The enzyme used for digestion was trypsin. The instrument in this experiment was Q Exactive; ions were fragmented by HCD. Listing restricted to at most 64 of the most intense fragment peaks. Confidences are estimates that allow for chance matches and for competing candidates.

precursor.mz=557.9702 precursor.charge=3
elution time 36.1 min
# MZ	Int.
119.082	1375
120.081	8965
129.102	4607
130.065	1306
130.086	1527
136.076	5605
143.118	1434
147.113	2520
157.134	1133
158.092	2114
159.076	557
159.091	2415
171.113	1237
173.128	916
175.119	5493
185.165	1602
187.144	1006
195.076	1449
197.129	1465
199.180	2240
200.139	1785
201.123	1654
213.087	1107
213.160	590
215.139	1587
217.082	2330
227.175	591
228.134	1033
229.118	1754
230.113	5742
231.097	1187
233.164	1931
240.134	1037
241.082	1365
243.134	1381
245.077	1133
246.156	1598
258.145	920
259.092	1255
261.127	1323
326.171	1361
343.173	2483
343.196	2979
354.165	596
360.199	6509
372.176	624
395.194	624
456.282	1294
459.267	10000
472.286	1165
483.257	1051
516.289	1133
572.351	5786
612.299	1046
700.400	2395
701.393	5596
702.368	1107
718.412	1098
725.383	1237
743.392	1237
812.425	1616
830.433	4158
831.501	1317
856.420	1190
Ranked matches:
* TQIIETGVEELVNAR: 99%
Modified residues: none | Bonds covered: 11 of 14 | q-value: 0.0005 | Neutral mass: 1670.889 Da
Assigned peaks:
- 158.092: y1-NH3
- 159.076: int(TG)
- 175.119: y1
- 185.165: int(LV-CO)
- 199.180: int(II-CO)
- 201.123: int(VE-CO)
- 213.087: b2-NH3
- 213.160: int(LV)
- 215.139: int(IE-CO)
- 227.175: int(II)
- 229.118: int(VE)
- 230.113: b2
- 231.097: int(ET)
- 240.134: int(TGV-H2O)
- 241.082: int(EE-H2O)
- 243.134: int(IE)
- 246.156: y2
- 258.145: int(TGV)
- 259.092: int(EE)
- 326.171: b3-NH3
- 343.173: y3-NH3
- 343.196: b3
- 354.165: int(EEL-H2O)
- 360.199: y3
- 372.176: int(EEL)
- 456.282: b4
- 459.267: y4
- 572.351: y5
- 701.393: y6
- 725.383: b7-H2O
- 743.392: b7
- 812.425: y7-H2O
- 830.433: y7